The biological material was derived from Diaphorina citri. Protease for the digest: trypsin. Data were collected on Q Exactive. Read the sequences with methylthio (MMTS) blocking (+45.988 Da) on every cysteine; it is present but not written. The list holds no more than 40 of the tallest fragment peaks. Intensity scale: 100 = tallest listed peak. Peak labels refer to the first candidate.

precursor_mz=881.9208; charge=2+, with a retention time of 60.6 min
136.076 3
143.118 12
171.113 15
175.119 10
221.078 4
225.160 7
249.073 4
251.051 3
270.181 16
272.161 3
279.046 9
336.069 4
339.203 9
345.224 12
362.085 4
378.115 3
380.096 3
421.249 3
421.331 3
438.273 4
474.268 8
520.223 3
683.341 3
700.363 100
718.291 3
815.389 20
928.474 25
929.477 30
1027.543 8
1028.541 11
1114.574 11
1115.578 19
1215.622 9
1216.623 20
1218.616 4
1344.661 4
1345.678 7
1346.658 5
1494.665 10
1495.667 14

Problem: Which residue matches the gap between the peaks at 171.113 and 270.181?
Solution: Peak-to-peak difference 99.068; matches valine (V), residue mass 99.068.

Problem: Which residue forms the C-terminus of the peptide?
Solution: The residue is arginine (R).

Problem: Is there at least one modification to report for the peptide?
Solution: No, there is none to report.

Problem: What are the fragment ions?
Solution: 175.12 [y1], 345.22 [y3], 474.27 [y4], 700.36 [y6], 815.39 [y7], 928.47 [y8], 1027.54 [y9], 1114.57 [y10], 1215.62 [y11], 1344.66 [y12], 171.11 [b2], 270.18 [b3], 683.34 [y6-17], 718.29 [b7-18], 143.12 [a2], 221.08 [VC-28 internal], 249.07 [VC internal], 251.05 [CE-28 internal], 279.05 [CE internal], 362.09 [CET-18 internal], 378.12 [VCE internal], 380.10 [CET internal]

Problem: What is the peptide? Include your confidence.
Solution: GLVCETSVLDPEEGIR 0.99

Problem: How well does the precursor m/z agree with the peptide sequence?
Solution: Theoretical m/z 881.9211; mass error -0.4 ppm.